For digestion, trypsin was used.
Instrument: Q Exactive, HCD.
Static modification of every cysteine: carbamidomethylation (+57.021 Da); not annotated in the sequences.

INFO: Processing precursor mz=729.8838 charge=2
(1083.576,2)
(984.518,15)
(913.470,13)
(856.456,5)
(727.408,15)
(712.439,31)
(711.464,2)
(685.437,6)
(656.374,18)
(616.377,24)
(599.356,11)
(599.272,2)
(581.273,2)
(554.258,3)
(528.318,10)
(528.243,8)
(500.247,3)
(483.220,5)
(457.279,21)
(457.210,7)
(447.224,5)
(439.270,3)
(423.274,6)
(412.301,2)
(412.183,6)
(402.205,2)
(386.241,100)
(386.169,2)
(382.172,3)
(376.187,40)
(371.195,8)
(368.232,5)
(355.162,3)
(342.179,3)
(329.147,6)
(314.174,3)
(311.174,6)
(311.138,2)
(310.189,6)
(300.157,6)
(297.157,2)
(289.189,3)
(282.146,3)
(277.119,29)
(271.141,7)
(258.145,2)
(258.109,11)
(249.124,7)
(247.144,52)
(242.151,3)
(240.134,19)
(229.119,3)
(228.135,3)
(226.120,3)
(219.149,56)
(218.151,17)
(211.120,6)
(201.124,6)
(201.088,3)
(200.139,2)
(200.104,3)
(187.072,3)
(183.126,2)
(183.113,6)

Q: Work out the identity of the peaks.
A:
218.151: y2
289.189: y3
386.241: y4
457.279: y5
528.318: y6
599.356: y7
656.374: y8
727.408: y9
856.456: y10
913.470: y11
984.518: y12
1083.576: y13
247.144: b2
376.187: b3
200.139: y2-H2O
201.124: y2-NH3
368.232: y4-H2O
219.149: a2
187.072: GE internal
200.104: AGA internal
201.088: EA internal
228.135: VAG internal
229.119: EV internal
240.134: AAP internal
249.124: FE-CO internal
258.109: AGE internal
271.141: AGAA internal
277.119: FE internal
282.146: EVA-H2O internal
300.157: EVA internal
311.174: AAAP internal
329.147: AGEA internal
447.224: FEVA internal

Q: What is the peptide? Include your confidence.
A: VFEVAGEAGAAAPAAK (firm, 99%)